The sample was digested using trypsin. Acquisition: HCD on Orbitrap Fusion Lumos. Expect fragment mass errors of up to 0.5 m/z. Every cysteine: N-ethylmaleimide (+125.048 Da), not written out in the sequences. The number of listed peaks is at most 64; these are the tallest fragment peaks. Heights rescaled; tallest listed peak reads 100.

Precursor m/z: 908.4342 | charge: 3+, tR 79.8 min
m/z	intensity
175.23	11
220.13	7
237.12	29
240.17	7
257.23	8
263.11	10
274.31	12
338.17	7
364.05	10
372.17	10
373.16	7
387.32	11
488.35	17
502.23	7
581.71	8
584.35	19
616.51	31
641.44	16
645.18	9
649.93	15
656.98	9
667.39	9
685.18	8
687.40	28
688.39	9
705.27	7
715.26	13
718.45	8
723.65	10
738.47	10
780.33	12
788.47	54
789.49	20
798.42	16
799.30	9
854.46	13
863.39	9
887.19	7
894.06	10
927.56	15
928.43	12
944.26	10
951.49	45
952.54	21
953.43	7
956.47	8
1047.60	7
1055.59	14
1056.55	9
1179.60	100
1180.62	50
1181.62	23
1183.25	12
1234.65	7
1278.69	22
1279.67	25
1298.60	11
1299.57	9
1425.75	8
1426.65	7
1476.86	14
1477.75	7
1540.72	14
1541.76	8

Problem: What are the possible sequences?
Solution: VHTVM(ox)TLEQQDM(ox)VCYTAQTLVR - near certain, 99%

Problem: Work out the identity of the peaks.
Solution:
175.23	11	y1
220.13	7	b2-NH3
237.12	29	b2
240.17	7	n/a
257.23	8	y2-NH3
263.11	10	n/a
274.31	12	y2
338.17	7	b3
364.05	10	n/a
372.17	10	n/a
373.16	7	n/a
387.32	11	y3
488.35	17	y4
502.23	7	n/a
581.71	8	n/a
584.35	19	b5
616.51	31	y5
641.44	16	n/a
645.18	9	n/a
649.93	15	b11++
656.98	9	n/a
667.39	9	b6-H2O
685.18	8	n/a
687.40	28	y6
688.39	9	y6 M+1
705.27	7	n/a
715.26	13	n/a
718.45	8	n/a
723.65	10	b12++
738.47	10	n/a
780.33	12	b7-H2O
788.47	54	y7
789.49	20	y7 M+1
798.42	16	b7
799.30	9	b7 M+1
854.46	13	n/a
863.39	9	n/a
887.19	7	b14++
894.06	10	n/a
927.56	15	b8
928.43	12	n/a
944.26	10	n/a
951.49	45	y8
952.54	21	y8 M+1
953.43	7	n/a
956.47	8	n/a
1047.60	7	n/a
1055.59	14	b9
1056.55	9	b9 M+1
1179.60	100	y9
1180.62	50	y9 M+1
1181.62	23	n/a
1183.25	12	n/a
1234.65	7	n/a
1278.69	22	y10
1279.67	25	n/a
1298.60	11	b11
1299.57	9	b11 M+1
1425.75	8	y11
1426.65	7	y11 M+1
1476.86	14	n/a
1477.75	7	n/a
1540.72	14	y12
1541.76	8	y12 M+1

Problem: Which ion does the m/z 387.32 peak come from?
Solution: mz=387.32; ion=y3; description=the last 3 residues (LVR), charge 1+